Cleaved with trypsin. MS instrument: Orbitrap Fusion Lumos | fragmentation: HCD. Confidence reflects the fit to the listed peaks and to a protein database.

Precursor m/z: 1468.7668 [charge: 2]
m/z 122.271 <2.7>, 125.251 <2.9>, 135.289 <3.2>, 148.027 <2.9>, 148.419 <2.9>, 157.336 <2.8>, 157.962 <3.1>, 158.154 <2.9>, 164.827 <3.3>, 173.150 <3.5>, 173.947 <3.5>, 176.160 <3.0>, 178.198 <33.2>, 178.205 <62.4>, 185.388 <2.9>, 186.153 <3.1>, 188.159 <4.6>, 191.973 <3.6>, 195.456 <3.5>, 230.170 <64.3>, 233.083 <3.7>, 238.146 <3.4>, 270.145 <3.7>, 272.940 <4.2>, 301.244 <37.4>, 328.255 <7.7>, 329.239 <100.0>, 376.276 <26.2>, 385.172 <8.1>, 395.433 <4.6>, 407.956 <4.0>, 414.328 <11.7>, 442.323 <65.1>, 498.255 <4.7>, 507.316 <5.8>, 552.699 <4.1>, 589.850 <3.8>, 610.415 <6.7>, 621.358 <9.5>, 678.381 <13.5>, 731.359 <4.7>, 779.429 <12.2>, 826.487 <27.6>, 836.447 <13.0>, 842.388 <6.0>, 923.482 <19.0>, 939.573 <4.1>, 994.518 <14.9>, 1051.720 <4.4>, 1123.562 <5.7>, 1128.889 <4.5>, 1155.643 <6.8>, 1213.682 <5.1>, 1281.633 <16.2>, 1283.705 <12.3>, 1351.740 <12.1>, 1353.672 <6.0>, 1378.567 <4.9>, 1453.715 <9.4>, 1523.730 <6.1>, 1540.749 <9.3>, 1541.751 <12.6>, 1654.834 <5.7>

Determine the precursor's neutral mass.
The expression (m/z − 1.00728) × 2 evaluates to 2935.519 Da.

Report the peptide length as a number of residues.
It has 25 residues.

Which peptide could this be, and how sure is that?
(tmt)-VIPATDLSEQISTAGTEASGTGNMK(tmt) (0.99)

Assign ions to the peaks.
ion	m/z
tag ion	230.170
internal PAT	270.145
a1	301.244
b1	329.239
y1	376.276
internal PATD	385.172
a2	414.328
b2	442.323
internal PATDL	498.255
y2	507.316
b4	610.415
y3	621.358
y4	678.381
y5	779.429
b6	826.487
y6	836.447
y7	923.482
b7	939.573
y8	994.518
y9	1123.562
b9	1155.643
y11	1281.633
b10	1283.705
y13	1453.715
y14-NH3	1523.730
y14	1540.749
y14 iso1	1541.751

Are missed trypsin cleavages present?
Count: 0.

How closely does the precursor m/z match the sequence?
The deviation from the calculated m/z of 1468.7680 is -0.8 ppm.